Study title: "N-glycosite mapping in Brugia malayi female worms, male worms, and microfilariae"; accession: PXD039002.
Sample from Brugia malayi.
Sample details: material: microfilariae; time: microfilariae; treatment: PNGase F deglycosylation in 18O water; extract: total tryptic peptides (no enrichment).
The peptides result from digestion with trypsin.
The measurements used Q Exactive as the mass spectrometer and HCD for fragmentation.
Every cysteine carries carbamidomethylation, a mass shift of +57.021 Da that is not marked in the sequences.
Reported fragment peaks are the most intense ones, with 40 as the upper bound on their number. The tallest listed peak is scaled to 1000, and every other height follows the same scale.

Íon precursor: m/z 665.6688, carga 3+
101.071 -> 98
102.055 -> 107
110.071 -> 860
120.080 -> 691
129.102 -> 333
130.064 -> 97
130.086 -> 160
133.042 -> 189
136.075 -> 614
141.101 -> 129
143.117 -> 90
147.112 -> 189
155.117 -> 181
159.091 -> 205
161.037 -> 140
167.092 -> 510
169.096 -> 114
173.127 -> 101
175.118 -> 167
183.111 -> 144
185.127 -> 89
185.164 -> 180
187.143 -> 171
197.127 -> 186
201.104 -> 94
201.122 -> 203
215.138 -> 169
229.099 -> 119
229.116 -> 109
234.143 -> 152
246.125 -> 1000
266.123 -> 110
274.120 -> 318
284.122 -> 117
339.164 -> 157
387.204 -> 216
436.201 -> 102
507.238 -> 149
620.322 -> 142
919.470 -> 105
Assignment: ELNYIENSLADILASDSK
Estimated probability: 90%
Modified residues: none; Molecular formula: C86H139N21O33; Calculated monoisotopic mass: 1993.9844 Da; Backbone bonds with an ion: 6 of 17; Source protein: Sialin (bma-slc-17.2.2, A0A0I9N4E6); Residues the ladder does not order: E1-L9, A10-I12, S15-D16
Fragment assignments: y1 at 147.112, y2 at 234.143, y4 at 436.201, y5 at 507.238, y6 at 620.322, y9 at 919.470, y1-18 at 129.102, y1-17 at 130.086, b3-18 at 339.164, a1 at 102.055, a2 at 215.138, Y immonium at 136.075